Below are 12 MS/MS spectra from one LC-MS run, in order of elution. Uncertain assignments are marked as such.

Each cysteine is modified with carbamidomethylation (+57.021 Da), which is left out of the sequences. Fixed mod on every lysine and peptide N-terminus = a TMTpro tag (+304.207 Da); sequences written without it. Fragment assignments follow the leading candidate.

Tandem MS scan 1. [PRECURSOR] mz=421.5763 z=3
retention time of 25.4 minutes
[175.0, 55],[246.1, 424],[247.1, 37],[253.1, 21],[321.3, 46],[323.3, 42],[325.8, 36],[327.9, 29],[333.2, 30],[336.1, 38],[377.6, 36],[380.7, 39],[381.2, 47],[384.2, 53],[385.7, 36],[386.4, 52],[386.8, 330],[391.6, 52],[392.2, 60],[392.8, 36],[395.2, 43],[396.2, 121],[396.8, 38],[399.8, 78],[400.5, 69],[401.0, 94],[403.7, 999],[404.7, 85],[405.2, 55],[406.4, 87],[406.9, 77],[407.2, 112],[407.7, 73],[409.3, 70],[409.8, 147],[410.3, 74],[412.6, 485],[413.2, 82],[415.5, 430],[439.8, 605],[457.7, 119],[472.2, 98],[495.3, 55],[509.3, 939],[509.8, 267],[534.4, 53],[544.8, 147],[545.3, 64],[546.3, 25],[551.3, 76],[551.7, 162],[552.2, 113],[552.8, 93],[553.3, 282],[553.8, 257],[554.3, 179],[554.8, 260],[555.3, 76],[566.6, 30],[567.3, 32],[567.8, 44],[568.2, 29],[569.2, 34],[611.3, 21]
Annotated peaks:
  246.1 y(2)+
  472.2 y(4)+
  401.0 y(7)++
  392.2 b(1)+
  534.4 b(3)+
  396.2 b(5)++
  509.3 b(7)++
  544.8 b(8)++
  415.5 parent-H2O+++
Best match: SAATRPEAR (tentative, 55%)

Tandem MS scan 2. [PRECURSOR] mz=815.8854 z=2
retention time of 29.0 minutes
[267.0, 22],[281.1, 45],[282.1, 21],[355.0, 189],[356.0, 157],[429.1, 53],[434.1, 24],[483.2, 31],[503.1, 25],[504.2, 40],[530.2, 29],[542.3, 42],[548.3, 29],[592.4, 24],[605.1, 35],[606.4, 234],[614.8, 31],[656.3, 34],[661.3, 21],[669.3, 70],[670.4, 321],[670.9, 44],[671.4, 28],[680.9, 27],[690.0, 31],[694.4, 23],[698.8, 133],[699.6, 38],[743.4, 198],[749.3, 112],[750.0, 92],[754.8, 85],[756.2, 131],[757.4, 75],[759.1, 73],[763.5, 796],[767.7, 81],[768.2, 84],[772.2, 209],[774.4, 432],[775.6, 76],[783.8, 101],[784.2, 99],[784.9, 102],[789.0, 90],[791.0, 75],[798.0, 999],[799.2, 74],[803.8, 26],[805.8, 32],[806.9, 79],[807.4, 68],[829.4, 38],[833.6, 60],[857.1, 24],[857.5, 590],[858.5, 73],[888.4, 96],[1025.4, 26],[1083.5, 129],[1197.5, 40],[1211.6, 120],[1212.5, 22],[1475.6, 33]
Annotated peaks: none made
Best match: no reliable match

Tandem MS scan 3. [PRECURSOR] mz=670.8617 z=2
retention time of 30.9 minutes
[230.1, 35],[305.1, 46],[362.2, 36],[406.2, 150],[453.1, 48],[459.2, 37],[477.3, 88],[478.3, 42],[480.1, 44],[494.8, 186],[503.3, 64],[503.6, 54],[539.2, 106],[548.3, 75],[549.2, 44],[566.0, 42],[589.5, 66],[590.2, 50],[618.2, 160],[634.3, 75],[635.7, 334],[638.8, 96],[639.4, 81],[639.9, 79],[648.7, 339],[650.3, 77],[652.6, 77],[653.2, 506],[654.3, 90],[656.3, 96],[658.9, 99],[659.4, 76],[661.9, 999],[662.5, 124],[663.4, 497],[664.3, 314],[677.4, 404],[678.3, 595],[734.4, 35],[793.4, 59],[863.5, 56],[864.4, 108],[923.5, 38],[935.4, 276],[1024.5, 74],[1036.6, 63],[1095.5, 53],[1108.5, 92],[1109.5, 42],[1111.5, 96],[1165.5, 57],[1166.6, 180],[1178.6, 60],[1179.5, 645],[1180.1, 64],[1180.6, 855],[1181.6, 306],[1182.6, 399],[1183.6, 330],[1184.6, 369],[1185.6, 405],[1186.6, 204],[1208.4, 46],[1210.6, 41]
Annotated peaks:
  793.4 y(7)+
  864.4 y(8)+
  935.4 y(9)+
  406.2 b(1)+
  477.3 b(2)+
  548.3 b(3)+
  1166.6 b(9)+
  459.2 b(2)-H2O+
  661.9 parent-H2O++
Best match: TAAMTGTIDR (fair, 65%) or TAADASTTAAR isolated at M+1 (speculative, 5%)
More than one peptide fits the precursor and some of the fragments.

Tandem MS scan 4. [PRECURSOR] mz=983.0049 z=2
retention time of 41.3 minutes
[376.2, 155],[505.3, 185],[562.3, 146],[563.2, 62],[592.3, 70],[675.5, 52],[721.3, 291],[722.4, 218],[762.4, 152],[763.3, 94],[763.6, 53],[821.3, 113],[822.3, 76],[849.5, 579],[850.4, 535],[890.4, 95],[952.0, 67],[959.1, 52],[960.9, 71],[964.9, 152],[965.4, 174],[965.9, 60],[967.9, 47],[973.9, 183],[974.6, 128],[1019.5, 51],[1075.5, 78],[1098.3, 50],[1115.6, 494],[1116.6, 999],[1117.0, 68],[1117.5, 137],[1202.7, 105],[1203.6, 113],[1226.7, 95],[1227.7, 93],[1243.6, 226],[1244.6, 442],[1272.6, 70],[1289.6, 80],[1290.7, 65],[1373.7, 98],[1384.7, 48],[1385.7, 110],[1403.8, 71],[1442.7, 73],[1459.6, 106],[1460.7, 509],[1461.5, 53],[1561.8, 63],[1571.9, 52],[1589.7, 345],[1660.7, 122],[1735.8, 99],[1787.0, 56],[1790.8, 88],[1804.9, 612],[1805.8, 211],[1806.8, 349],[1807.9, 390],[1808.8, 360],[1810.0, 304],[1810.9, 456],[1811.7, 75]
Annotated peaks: none made
Best match: unknown

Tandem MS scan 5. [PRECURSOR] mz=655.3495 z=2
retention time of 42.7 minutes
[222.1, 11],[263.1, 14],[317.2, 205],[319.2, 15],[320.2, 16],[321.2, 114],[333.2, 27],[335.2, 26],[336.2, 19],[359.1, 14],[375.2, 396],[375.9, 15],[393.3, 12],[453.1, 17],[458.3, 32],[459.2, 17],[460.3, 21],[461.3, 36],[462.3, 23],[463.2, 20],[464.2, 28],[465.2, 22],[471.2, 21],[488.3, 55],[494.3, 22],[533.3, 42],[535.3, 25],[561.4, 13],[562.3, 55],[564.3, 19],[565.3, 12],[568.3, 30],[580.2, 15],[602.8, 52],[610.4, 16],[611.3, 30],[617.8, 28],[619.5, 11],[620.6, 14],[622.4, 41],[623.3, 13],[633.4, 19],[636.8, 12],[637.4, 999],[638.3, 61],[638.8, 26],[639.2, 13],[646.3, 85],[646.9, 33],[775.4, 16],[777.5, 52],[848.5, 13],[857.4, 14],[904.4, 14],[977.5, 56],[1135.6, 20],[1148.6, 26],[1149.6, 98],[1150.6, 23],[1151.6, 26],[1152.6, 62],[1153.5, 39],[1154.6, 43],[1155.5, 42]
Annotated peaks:
  333.2 y(3)+
  533.3 y(5)+
  535.3 b(2)+
  777.5 b(4)+
  977.5 b(6)+
  1135.6 b(8)+
  646.3 parent-H2O++
Best match: TEIEAESAR (good, 85%)
Bonds covered: 4 of 8 | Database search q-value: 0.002 | Source protein: Nudix hydrolase domain-containing protein (KY5_4010c, A0A291QBT7) | Organism: Streptomyces formicae

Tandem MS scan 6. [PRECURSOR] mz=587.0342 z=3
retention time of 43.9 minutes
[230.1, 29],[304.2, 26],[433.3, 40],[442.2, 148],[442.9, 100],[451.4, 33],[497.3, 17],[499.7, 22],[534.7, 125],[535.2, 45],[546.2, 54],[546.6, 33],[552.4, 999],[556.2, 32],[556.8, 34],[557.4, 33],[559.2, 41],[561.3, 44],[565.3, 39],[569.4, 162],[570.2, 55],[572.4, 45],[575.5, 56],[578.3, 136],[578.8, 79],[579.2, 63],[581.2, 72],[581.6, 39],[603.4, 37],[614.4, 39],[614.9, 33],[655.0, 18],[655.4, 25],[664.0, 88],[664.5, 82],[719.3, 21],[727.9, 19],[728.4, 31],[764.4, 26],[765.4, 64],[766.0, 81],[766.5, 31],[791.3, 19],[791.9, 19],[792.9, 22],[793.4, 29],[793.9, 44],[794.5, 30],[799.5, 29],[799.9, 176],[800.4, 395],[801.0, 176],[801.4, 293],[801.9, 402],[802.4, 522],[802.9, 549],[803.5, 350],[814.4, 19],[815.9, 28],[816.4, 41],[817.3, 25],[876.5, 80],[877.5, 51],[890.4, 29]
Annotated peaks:
  451.4 y(1)+
  442.2 y(2)++
  614.4 y(6)++
  664.0 y(7)++
  603.4 b(3)+
  876.5 b(6)+
  575.5 a(3)+
  877.5 b(6)+ 13C
Best match: QVAGTDKK (fair, 80%)

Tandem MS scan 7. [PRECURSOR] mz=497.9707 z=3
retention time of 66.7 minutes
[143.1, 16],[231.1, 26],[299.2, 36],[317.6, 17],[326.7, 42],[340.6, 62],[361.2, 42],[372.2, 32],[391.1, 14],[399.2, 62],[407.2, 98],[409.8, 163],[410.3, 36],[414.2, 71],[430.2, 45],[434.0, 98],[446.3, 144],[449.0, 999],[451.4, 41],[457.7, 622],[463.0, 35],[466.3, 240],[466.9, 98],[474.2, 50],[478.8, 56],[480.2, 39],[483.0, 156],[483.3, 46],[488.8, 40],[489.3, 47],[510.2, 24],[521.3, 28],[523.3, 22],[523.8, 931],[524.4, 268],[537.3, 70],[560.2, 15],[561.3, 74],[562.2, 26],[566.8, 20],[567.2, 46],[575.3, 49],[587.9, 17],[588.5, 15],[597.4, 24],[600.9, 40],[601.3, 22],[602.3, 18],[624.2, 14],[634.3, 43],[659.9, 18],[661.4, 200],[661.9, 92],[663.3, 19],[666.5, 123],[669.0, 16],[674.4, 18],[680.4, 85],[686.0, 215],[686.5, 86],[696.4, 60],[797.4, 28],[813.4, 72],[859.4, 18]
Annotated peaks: none made
Best match: no reliable match

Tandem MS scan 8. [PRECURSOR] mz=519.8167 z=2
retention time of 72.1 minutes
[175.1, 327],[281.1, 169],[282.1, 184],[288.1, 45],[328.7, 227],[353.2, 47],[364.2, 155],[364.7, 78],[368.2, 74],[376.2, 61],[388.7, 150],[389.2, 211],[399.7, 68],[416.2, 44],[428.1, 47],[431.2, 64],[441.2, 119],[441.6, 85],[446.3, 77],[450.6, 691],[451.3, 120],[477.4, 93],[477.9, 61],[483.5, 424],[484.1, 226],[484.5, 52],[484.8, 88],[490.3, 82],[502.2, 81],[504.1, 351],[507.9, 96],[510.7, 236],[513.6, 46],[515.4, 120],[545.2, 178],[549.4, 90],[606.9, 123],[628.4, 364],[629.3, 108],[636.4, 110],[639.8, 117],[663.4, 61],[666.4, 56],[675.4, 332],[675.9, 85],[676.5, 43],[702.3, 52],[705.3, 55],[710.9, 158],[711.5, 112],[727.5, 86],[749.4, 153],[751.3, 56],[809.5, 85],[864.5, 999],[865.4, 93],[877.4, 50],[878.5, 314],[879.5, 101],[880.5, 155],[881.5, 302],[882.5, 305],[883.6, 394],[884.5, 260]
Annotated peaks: none made
Best match: no reliable match

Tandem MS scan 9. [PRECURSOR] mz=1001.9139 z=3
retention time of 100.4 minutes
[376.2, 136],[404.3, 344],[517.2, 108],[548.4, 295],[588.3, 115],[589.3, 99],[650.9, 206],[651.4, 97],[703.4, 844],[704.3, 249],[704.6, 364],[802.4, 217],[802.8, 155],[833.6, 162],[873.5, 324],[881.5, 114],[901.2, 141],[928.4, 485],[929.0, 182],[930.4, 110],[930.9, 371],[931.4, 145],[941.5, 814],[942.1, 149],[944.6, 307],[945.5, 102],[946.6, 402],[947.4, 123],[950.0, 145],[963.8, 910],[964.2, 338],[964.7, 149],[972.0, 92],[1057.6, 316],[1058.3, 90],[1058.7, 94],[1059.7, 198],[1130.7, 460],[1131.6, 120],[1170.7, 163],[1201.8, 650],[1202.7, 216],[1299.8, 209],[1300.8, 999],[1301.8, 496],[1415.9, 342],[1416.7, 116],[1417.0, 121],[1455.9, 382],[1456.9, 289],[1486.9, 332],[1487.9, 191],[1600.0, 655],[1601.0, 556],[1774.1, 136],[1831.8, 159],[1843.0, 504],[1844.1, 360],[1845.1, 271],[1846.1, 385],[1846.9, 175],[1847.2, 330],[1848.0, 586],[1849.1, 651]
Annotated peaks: none made
Best match: not identified

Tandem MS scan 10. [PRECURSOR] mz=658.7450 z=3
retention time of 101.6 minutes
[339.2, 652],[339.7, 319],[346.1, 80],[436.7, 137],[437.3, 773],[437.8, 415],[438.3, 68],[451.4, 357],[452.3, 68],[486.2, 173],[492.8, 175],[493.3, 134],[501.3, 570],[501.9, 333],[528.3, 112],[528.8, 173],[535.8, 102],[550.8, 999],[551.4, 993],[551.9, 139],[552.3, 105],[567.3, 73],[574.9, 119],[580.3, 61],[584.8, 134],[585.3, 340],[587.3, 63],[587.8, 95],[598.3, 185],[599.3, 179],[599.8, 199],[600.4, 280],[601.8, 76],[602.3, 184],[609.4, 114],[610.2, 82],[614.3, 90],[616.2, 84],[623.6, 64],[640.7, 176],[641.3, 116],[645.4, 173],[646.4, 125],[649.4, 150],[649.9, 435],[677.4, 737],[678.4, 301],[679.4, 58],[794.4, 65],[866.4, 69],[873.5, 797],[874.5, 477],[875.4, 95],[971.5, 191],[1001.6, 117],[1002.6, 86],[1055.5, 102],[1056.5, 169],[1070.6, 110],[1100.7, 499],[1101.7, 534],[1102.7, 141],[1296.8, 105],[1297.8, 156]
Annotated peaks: none made
Best match: unidentified

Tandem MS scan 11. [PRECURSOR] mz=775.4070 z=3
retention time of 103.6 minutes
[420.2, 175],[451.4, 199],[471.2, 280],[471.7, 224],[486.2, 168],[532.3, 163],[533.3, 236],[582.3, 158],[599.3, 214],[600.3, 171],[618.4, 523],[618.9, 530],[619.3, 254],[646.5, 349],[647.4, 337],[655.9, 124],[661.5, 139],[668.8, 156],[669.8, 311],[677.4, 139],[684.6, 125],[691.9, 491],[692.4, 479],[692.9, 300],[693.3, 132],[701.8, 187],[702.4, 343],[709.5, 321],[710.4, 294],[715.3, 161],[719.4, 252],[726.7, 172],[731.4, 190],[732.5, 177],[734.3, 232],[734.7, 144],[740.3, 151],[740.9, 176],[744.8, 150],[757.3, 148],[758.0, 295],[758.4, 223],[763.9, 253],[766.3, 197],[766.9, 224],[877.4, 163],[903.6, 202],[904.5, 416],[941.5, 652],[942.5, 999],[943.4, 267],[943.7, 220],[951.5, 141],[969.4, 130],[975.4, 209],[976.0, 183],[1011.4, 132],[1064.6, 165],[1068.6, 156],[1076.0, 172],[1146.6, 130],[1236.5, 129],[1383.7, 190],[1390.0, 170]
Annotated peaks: none made
Best match: not identified

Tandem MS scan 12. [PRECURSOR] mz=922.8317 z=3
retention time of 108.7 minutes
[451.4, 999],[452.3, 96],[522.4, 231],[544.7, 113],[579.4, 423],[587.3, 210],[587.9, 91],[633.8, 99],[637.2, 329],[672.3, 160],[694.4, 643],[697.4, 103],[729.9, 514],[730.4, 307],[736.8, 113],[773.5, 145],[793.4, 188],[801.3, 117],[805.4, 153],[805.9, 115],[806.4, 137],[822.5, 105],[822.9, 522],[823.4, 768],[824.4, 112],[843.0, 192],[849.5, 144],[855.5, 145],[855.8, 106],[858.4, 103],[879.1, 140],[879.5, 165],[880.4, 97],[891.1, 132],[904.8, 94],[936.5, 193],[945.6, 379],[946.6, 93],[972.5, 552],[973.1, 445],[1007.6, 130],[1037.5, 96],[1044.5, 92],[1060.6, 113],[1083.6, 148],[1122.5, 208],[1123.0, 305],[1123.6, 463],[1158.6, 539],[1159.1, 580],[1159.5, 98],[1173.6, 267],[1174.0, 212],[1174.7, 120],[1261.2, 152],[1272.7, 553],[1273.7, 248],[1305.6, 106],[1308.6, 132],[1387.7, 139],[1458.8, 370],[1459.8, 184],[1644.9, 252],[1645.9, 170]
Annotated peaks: none made
Best match: no reliable match

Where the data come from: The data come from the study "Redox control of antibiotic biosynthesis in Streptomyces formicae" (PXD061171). Sample source (organism): Streptomyces formicae. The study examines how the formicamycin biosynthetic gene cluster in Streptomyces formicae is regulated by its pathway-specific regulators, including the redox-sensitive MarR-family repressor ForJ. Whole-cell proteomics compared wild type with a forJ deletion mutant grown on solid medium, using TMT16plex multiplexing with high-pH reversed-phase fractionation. Sample details: material: whole-cell biomass; medium: SFM agar; time: 5 days growth. The digest was prepared with trypsin. Fragmentation by CID; spectra measured on Orbitrap Eclipse. Low-resolution MS/MS; allow 0.5 m/z on fragment masses.